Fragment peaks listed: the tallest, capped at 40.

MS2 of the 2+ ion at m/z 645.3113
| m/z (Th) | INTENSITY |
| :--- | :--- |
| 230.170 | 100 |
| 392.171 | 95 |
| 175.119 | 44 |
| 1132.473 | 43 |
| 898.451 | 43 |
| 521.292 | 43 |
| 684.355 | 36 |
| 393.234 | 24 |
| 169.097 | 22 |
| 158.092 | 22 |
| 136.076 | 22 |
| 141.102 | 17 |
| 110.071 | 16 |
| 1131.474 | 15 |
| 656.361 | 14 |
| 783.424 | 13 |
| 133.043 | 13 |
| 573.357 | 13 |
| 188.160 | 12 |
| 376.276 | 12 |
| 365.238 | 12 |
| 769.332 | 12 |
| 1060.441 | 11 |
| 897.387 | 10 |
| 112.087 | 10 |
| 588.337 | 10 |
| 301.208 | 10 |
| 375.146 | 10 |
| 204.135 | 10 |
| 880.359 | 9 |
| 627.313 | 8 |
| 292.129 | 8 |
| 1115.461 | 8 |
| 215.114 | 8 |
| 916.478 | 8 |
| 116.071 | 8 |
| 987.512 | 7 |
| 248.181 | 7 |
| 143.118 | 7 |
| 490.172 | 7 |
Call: [+229.1629]-YQYVDC[+57.0215]GR
Confidence: very high, 99%
Modified residues: a TMT 6/10/11-plex tag on the N-terminus and carbamidomethylation on C6
Chemical formula: C53[13C]4H85N14[15N]O17S
Calculated monoisotopic mass: 1288.6073 Da
Precursor mass error: +0.6 ppm
Intensity explained: 69%
Bond coverage: 6 of 7
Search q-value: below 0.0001
From protein: Transmembrane protein 106B (TMEM106B, Q9NUM4)
Protein positions: 248-255
Taxon: Homo sapiens
Measured neutral mass: 1288.608 Da
Order not shown by the fragments: C6-G7
Peak assignments: 112.09 imm R-NH3, 133.04 imm C(cam), 136.08 imm Y, 158.09 y1-NH3, 175.12 y1, 215.11 y2-NH3, 230.17 tag ion, 292.13 QY internal, 365.24 a1, 375.15 y3-NH3, 392.17 y3, 393.23 b1, 490.17 y4-NH3, 521.29 b2, 656.36 a3, 684.36 b3, 769.33 y6, 783.42 b4, 880.36 y7-NH3, 897.39 y7, 898.45 b5

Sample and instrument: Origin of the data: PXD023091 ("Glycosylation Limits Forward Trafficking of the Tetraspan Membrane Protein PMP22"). The material is from Homo sapiens. Recorded for this sample: strain: HEK293; material: cell lysate; treatment: anti-myc co-immunoprecipitation (PMP22 bait); extract: anti-myc immunoprecipitate; method: TMT 6-plex, MudPIT LC-MS/MS. The protease here was trypsin. Fragmentation technique: HCD.